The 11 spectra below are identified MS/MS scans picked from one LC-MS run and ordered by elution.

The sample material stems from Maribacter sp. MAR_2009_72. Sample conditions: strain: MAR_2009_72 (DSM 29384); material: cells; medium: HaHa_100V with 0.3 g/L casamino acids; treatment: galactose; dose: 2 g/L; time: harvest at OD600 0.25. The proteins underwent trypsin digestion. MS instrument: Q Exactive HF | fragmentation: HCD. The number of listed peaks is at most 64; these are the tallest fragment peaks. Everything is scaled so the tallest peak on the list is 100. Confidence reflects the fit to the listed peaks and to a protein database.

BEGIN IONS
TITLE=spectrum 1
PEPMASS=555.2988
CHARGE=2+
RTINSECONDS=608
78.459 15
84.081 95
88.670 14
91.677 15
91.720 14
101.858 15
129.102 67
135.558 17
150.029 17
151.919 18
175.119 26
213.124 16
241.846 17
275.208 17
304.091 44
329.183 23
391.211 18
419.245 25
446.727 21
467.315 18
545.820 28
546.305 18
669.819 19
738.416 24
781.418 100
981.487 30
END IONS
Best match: KAEPQHIMR (confidence 0.95)
Assignments:
- y1, 175.119
- y3, 419.245
- y6, 781.418
- y6²⁺, 391.211
- y8, 981.487
- b3, 329.183
- y7-H2O²⁺, 446.727
- immonium K-NH3, 84.081

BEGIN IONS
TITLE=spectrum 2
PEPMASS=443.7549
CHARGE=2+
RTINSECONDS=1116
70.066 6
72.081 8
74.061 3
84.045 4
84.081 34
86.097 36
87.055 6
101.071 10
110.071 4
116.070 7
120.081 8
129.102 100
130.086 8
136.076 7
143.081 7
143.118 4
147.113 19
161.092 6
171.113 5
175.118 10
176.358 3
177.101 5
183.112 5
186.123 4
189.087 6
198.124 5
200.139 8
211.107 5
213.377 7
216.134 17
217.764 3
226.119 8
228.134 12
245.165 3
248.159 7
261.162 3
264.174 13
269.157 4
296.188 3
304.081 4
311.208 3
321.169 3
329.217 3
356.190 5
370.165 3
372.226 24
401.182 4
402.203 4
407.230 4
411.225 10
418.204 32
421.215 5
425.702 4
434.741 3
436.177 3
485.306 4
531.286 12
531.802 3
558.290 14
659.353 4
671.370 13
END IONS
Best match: SKIFYTK (confidence 0.99)
Assignments:
- y1, 147.113
- y2, 248.159
- y3, 411.225
- y4, 558.290
- y5, 671.370
- b2, 216.134
- b3, 329.217
- y1-H2O, 129.102
- y1-NH3, 130.086
- b2-H2O, 198.124
- b3-H2O, 311.208
- immonium T, 74.061
- immonium K-NH3, 84.081
- immonium L/I, 86.097
- immonium F, 120.081
- immonium Y, 136.076

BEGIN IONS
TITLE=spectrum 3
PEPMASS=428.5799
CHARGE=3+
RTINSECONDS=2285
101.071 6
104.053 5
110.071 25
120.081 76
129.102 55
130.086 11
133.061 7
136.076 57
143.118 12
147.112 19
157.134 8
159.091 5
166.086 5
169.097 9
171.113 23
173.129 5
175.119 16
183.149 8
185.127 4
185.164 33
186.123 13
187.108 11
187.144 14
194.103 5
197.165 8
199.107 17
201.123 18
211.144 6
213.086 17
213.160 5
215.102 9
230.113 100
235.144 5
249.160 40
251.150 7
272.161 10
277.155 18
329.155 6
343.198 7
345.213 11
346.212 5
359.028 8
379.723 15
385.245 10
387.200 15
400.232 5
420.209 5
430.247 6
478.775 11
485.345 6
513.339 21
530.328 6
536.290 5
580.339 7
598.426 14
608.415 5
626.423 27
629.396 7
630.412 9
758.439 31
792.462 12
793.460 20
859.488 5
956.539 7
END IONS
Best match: VDLPTPLKSGEK (confidence 0.90)
Assignments:
- y1, 147.112
- y4, 420.209
- y7, 758.439
- y7²⁺, 379.723
- y8, 859.488
- y8²⁺, 430.247
- y9, 956.539
- y9²⁺, 478.775
- b2, 215.102
- y1-H2O, 129.102
- y1-NH3, 130.086
- a2, 187.108

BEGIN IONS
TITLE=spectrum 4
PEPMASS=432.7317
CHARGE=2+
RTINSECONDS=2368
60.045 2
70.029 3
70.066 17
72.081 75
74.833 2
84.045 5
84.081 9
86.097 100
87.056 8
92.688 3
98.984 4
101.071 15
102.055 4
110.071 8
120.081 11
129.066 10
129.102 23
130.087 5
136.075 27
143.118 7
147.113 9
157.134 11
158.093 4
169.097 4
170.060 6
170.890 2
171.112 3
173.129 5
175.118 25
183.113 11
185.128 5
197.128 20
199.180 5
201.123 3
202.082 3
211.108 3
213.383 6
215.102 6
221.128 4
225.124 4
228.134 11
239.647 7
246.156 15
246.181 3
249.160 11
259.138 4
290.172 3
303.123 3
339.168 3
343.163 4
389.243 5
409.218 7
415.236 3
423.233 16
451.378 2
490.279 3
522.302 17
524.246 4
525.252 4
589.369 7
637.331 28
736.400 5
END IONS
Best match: GAVDVFTR (confidence 0.98)
Assignments:
- y1, 175.118
- y3, 423.233
- y4, 522.302
- y5, 637.331
- y6, 736.400
- b2, 129.066
- b3, 228.134
- b4, 343.163
- y1-NH3, 158.093
- y2-NH3, 259.138
- a2, 101.071
- immonium V, 72.081
- immonium F, 120.081

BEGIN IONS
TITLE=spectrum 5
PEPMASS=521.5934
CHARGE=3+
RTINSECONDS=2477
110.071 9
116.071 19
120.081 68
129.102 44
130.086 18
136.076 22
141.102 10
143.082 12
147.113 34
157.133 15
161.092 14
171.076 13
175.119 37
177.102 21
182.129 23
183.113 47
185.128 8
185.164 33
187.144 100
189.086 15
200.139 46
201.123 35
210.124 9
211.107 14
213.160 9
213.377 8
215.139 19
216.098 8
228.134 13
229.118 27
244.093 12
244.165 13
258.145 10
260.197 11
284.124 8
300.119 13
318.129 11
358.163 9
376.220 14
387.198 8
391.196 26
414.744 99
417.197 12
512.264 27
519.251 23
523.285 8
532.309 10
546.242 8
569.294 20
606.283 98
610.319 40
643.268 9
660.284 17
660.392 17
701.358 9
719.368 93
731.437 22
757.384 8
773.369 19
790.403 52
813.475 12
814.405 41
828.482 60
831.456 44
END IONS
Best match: STEVENIALSQSER (confidence 0.98)
Assignments:
- y1, 175.119
- y3, 391.196
- y4, 519.251
- y5, 606.283
- y6, 719.368
- y7, 790.403
- b2, 189.086
- b3, 318.129
- b4, 417.197
- b5, 546.242
- b6, 660.284
- b7, 773.369
- y6-H2O, 701.358
- y7-NH3²⁺, 387.198
- b2-H2O, 171.076
- b3-H2O, 300.119
- a2, 161.092
- internal EVE, 358.163

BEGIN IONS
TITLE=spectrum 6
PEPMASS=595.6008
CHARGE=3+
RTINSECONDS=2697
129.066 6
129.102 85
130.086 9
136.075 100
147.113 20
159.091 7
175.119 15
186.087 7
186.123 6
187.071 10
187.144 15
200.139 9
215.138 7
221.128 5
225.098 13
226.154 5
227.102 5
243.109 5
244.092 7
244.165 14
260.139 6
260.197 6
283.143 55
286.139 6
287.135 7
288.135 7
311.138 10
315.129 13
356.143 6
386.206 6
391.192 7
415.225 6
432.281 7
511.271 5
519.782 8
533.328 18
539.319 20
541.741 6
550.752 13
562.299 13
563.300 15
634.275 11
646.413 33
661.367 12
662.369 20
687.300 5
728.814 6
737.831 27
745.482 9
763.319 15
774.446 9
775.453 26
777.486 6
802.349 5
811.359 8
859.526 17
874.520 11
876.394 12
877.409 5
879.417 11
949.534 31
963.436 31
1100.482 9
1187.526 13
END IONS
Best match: YFTWSHSLENESER (confidence 0.99)
Assignments:
- y1, 175.119
- y3, 391.192
- y5, 634.275
- y6, 763.319
- y7, 876.394
- y8, 963.436
- y9, 1100.482
- y9²⁺, 550.752
- y10, 1187.526
- y11²⁺, 687.300
- y12²⁺, 737.831
- y13²⁺, 811.359
- b2, 311.138
- y2-NH3, 287.135
- y9-H2O²⁺, 541.741
- y12-H2O²⁺, 728.814
- y13-H2O²⁺, 802.349
- a2, 283.143
- immonium Y, 136.075
- immonium W, 159.091

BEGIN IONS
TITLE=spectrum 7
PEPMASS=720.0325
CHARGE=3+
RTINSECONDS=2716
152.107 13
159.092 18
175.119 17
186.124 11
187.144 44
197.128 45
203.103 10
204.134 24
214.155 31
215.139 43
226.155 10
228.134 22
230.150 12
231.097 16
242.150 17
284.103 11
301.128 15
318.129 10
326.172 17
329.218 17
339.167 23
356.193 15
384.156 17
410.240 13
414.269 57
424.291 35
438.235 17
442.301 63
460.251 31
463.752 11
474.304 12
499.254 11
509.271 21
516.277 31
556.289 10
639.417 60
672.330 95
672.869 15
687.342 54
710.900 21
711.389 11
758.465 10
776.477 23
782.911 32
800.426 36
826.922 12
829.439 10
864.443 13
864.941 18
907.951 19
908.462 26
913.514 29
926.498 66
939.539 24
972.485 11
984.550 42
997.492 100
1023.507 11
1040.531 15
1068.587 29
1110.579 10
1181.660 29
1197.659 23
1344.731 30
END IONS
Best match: LTESYGYYIEYHPKPLGK (confidence 0.99)
Assignments:
- y2, 204.134
- y4, 414.269
- y6, 639.417
- y7, 776.477
- y8, 939.539
- y9, 1068.587
- y10, 1181.660
- y11, 1344.731
- y11²⁺, 672.869
- y13²⁺, 782.911
- y14²⁺, 864.443
- y15²⁺, 907.951
- y16²⁺, 972.485
- b2, 215.139
- y2-H2O, 186.124
- b2-H2O, 197.128
- b3-H2O, 326.172
- b17-H2O²⁺, 997.492
- a2, 187.144
- internal TES, 318.129
- internal YGY, 384.156
- y14²⁺ 13C, 864.941
Apparently also in the isolation window: QINVALIGNPNTGK, charge 2, m/z 719.90; its peaks: b2 242.150, b3 356.193, y5 516.277, y7 687.342, y8 800.426, y9 913.514, y10 984.550, y12 1197.659

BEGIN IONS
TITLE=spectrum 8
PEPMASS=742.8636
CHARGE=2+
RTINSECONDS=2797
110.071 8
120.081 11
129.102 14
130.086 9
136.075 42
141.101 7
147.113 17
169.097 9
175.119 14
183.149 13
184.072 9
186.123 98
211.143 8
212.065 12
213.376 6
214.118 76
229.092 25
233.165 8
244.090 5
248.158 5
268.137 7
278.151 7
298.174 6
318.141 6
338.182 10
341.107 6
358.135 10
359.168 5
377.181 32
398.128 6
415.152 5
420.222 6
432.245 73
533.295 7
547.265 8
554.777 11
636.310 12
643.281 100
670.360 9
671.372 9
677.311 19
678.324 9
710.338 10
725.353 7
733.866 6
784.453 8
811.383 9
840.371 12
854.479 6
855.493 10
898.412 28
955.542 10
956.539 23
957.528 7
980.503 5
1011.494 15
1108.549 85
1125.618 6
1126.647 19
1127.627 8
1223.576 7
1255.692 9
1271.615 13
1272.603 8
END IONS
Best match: NVYPLSTYDPSTK (confidence 0.99)
Assignments:
- y1, 147.113
- y2, 248.158
- y4, 432.245
- y5, 547.265
- y6, 710.338
- y7, 811.383
- y8, 898.412
- y9, 1011.494
- y10, 1108.549
- y10²⁺, 554.777
- y11, 1271.615
- y11²⁺, 636.310
- b2, 214.118
- b3, 377.181
- y1-H2O, 129.102
- y1-NH3, 130.086
- b3-H2O, 359.168
- a2, 186.123
- precursor-H2O²⁺, 733.866
- internal PL-CO, 183.149
- internal PL, 211.143
- internal PLS, 298.174
- internal PLSTYD, 677.311
- immonium Y, 136.075

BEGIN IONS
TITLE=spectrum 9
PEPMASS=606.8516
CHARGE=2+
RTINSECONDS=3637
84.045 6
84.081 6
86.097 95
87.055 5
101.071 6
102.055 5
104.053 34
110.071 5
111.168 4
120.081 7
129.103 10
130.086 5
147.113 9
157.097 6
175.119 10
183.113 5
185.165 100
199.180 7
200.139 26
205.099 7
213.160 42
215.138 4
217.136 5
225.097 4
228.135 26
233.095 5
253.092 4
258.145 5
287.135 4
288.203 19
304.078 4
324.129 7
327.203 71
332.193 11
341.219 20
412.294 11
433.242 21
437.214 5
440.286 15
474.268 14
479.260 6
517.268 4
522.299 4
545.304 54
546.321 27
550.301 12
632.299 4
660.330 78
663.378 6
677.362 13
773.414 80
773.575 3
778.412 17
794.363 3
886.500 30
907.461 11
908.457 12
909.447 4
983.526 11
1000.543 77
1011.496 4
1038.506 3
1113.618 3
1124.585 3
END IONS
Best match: VINLLDAGELR (confidence 0.99)
Assignments:
- y1, 175.119
- y2, 288.203
- y4, 474.268
- y5, 545.304
- y6, 660.330
- y7, 773.414
- y8, 886.500
- y9, 1000.543
- y10, 1113.618
- b2, 213.160
- b3, 327.203
- b4, 440.286
- a2, 185.165
- a4, 412.294
- internal IN-CO, 200.139
- internal IN, 228.135
- internal INL, 341.219
- immonium E-H2O, 84.045
- immonium L/I, 86.097
- immonium N, 87.055
- immonium E, 102.055
Apparently also in the isolation window: LIDHAIDEMTMITGQK, charge 3, m/z 605.97; its peaks: y1 147.113, y3 332.193, y4 433.242, b4 479.260, y5 546.321, b5 550.301, b6 663.378, y6 677.362, b7 778.412

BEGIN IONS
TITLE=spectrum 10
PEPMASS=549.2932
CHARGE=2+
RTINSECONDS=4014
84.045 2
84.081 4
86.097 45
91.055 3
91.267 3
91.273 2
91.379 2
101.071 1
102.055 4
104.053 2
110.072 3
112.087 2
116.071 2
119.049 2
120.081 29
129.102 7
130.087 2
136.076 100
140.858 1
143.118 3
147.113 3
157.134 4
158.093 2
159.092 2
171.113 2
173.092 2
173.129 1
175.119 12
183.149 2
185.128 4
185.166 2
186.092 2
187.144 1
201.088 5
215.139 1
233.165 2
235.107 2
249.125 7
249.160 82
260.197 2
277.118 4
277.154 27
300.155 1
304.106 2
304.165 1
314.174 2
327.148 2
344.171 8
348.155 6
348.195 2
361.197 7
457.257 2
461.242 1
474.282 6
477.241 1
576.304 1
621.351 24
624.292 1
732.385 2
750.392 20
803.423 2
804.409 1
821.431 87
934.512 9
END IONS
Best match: YLAEFIWR (confidence 0.99)
Assignments:
- y1, 175.119
- y2, 361.197
- y3, 474.282
- y4, 621.351
- y5, 750.392
- y6, 821.431
- y7, 934.512
- b2, 277.154
- b3, 348.195
- y1-NH3, 158.093
- y2-NH3, 344.171
- y3-NH3, 457.257
- y5-H2O, 732.385
- y6-H2O, 803.423
- y6-NH3, 804.409
- a2, 249.160
- internal LA-CO, 157.134
- internal AE-CO, 173.092
- internal LA, 185.128
- internal AE, 201.088
- internal EF-CO, 249.125
- internal EF, 277.118
- internal AEF, 348.155
- internal LAEF, 461.242
- immonium E-H2O, 84.045
- immonium L/I, 86.097
- immonium E, 102.055
- immonium R-NH3, 112.087
- immonium F, 120.081
- immonium Y, 136.076
- immonium W, 159.092

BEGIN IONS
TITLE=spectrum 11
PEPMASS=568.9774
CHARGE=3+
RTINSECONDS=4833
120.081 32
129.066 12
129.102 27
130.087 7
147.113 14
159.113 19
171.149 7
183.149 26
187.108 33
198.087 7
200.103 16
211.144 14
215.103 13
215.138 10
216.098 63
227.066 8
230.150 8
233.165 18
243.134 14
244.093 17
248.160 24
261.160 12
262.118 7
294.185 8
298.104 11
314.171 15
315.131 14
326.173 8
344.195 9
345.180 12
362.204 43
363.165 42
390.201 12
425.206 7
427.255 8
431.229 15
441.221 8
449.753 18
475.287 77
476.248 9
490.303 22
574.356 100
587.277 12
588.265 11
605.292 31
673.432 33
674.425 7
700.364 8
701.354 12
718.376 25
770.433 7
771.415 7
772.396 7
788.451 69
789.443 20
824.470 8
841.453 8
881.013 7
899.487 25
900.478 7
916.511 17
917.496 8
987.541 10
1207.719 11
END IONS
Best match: TNFIELAQDVVLNTK (confidence 0.99)
Assignments:
- y1, 147.113
- y2, 248.160
- y3, 362.204
- y4, 475.287
- y5, 574.356
- y7, 788.451
- y8, 916.511
- y9, 987.541
- b2, 216.098
- b3, 363.165
- b4, 476.248
- b5, 605.292
- b6, 718.376
- y1-H2O, 129.102
- y1-NH3, 130.087
- y2-H2O, 230.150
- y3-H2O, 344.195
- y3-NH3, 345.180
- y7-H2O, 770.433
- y8-NH3, 899.487
- y8-H2O²⁺, 449.753
- b2-H2O, 198.087
- b5-H2O, 587.277
- b5-NH3, 588.265
- b6-H2O, 700.364
- b6-NH3, 701.354
- internal DV-CO, 187.108
- internal AQ, 200.103
- internal DV, 215.103
- internal IE-CO, 215.138
- internal FI-CO, 233.165
- internal IE, 243.134
- internal QD, 244.093
- internal FI, 261.160
- internal NF, 262.118
- internal ELA, 314.171
- internal AQD, 315.131
- internal FIE, 390.201
- internal IELA, 427.255
- immonium F, 120.081